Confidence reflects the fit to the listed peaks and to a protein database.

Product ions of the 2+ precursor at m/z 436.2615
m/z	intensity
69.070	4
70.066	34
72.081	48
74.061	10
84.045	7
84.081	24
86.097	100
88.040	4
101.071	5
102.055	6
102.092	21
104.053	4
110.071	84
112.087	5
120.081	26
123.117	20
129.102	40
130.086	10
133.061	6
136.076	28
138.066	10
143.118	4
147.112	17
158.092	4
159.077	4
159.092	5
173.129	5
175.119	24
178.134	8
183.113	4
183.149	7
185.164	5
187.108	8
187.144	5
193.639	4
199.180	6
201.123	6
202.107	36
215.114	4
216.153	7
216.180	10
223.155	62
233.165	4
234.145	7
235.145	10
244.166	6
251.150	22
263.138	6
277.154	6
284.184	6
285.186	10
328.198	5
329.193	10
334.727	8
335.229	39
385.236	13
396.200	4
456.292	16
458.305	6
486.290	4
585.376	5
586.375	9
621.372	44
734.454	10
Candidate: HIYLLGR
Probability correct: 95%
Chemical formula: C41H66N12O9 | Theoretical neutral mass: 870.5076 Da | Matched intensity: 42% | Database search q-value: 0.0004 | Order not fixed by the main ion series: L4-G6
Peak identities:
69.070	4	?
70.066	34	?
72.081	48	?
74.061	10	?
84.045	7	?
84.081	24	?
86.097	100	L/I immonium
88.040	4	?
101.071	5	?
102.055	6	?
102.092	21	?
104.053	4	?
110.071	84	H immonium
112.087	5	R-NH3 immonium
120.081	26	?
123.117	20	?
129.102	40	?
130.086	10	?
133.061	6	?
136.076	28	Y immonium
138.066	10	?
143.118	4	?
147.112	17	?
158.092	4	y1-NH3
159.077	4	?
159.092	5	?
173.129	5	?
175.119	24	y1
178.134	8	?
183.113	4	?
183.149	7	?
185.164	5	?
187.108	8	?
187.144	5	?
193.639	4	?
199.180	6	?
201.123	6	?
202.107	36	?
215.114	4	y2-NH3
216.153	7	?
216.180	10	?
223.155	62	a2
233.165	4	?
234.145	7	?
235.145	10	?
244.166	6	?
251.150	22	b2
263.138	6	?
277.154	6	int(IY)
284.184	6	?
285.186	10	?
328.198	5	y3-NH3
329.193	10	?
334.727	8	?
335.229	39	?
385.236	13	?
396.200	4	b3-H2O
456.292	16	?
458.305	6	y4
486.290	4	?
585.376	5	?
586.375	9	?
621.372	44	y5
734.454	10	y6

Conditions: The peptides result from digestion with trypsin. Instrument: Q Exactive HF-X (fragmentation by HCD).